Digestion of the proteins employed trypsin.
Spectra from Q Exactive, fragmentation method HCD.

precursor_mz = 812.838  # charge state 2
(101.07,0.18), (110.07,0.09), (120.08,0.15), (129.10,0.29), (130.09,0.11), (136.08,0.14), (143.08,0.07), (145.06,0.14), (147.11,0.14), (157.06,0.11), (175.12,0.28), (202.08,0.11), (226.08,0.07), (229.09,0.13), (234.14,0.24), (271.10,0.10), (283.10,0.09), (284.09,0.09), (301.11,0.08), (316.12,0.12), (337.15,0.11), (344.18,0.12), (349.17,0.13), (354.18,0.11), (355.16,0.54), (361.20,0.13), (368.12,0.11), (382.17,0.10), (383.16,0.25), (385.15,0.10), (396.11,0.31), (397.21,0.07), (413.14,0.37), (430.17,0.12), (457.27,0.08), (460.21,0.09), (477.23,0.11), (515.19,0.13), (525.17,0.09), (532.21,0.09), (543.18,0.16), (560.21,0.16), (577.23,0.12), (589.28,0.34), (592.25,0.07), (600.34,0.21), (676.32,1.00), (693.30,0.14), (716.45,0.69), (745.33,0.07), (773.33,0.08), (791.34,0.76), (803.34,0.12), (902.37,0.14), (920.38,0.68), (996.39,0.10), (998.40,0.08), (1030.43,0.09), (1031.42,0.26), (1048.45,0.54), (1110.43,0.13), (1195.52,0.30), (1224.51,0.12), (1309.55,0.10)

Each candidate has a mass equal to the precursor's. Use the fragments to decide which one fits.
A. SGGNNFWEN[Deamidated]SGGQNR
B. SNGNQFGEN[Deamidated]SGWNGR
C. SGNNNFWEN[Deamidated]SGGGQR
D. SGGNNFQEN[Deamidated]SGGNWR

D. Ion matches (b and y): 9 for A, 6 for B, 2 for C and 14 for D.

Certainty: 99%
Assigned peaks:
676.32: y6
791.34: y7
920.38: y8
1048.45: y9
413.14: b5-NH3
589.28: y5
1195.52: y10
175.12: y1
1031.42: y9-NH3
101.07: imm(Q)
560.21: b6-NH3
120.08: imm(F)
902.37: y8-H2O
145.06: b2
361.20: y2
229.09: internal NN
577.23: b6
316.12: b4
430.17: b5
202.08: b3
1309.55: y11
1030.43: y9-H2O
773.33: y7-H2O